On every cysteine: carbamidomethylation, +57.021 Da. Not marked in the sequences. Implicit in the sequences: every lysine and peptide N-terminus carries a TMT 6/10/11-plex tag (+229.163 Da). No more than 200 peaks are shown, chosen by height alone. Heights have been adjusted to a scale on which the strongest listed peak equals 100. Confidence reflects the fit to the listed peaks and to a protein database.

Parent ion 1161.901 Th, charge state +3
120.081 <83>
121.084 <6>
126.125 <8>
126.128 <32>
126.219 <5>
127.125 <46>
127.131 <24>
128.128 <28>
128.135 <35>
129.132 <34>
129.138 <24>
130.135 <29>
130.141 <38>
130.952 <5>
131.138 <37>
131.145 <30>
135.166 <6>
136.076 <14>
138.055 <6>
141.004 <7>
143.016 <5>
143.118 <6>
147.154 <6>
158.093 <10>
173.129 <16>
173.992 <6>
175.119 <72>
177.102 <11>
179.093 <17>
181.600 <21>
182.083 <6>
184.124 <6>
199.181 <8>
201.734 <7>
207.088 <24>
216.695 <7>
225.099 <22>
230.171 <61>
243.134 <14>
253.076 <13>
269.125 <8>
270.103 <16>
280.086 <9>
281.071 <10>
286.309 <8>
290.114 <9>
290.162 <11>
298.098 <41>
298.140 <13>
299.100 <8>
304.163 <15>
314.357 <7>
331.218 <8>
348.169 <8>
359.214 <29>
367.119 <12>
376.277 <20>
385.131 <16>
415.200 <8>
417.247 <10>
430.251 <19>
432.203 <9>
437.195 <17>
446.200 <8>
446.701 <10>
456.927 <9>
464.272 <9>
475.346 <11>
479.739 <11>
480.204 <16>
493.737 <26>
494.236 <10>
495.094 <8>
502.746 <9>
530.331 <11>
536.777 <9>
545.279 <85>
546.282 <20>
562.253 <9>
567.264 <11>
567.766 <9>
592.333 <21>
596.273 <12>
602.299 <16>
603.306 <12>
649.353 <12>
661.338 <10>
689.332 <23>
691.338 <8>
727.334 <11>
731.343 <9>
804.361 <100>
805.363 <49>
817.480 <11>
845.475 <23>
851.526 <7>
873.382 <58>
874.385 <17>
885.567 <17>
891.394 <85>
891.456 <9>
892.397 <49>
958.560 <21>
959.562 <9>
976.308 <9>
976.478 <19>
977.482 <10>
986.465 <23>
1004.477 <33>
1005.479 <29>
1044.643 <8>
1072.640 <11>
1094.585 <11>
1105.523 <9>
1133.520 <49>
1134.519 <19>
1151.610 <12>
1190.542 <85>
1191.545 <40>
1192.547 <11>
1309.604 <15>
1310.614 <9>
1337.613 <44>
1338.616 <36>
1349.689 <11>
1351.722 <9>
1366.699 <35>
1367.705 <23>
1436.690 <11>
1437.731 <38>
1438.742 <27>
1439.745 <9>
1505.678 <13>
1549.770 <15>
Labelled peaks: imm. F at 120.081; imm. F isotope at 121.084; reporter ion at 126.125; reporter ion at 126.128; reporter ion at 127.125; reporter ion at 127.131; reporter ion at 128.128; reporter ion at 128.135; reporter ion at 129.132; reporter ion at 129.138; reporter ion at 130.135; reporter ion at 130.141; reporter ion at 131.138; reporter ion at 131.145; imm. Y at 136.076; y1-NH3 at 158.093; y1 at 175.119; internal-HS-H2O at 207.088; internal-HS at 225.099; cleaved tag at 230.171; internal-LE at 243.134; internal-CH-CO at 270.103; internal-CH at 298.098; internal-CH isotope at 299.100; y2 at 304.163; a1 at 331.218; b1 at 359.214; internal-CHS-H2O at 367.119; internal-CHS at 385.131; y3 at 417.247; b2 at 430.251; y4 at 530.331; b3 at 545.279; b3 isotope at 546.282; b4 at 602.299; b4 isotope at 603.306; a5 at 661.338; b5 at 689.332; b6 at 804.361; b6 isotope at 805.363; b7-H2O at 873.382; b7-H2O isotope at 874.385; b7 at 891.394; b7 isotope at 892.397; a8 at 976.478; a8 isotope at 977.482; b8-H2O at 986.465; b8 at 1004.477; b8 isotope at 1005.479; y10 at 1094.585; a9 at 1105.523; b9 at 1133.520; b9 isotope at 1134.519; y11 at 1151.610; b10 at 1190.542; b10 isotope at 1191.545; b10 2nd isotope at 1192.547; b11 at 1337.613; b11 isotope at 1338.616; y14 at 1366.699; y14 isotope at 1367.705; b12 at 1436.690; y15 at 1437.731; y15 isotope at 1438.742; y15 2nd isotope at 1439.745; b13 at 1549.770
Putative peptide: EADGSDSLEGFVLCHSIAGGTGSGLGSYLLER
Assignment confidence: 99%
Other candidates: none in contention
Modified residues: only the fixed ones; Formula: C146[13C]4H236N39[15N]O53S; Monoisotopic mass: 3482.6827 Da; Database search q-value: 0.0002; Observed mass: 3482.681 Da; Residues whose order the peaks leave open: C14-I17, G19-T21, S23-Y28

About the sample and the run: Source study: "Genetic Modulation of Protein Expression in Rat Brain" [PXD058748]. The sample comes from Rattus norvegicus. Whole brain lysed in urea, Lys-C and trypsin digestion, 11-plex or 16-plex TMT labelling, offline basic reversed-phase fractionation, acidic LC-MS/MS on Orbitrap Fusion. Sample conditions: material: whole brain. For digestion, trypsin was used. Fragmentation by HCD; spectra measured on Orbitrap Fusion.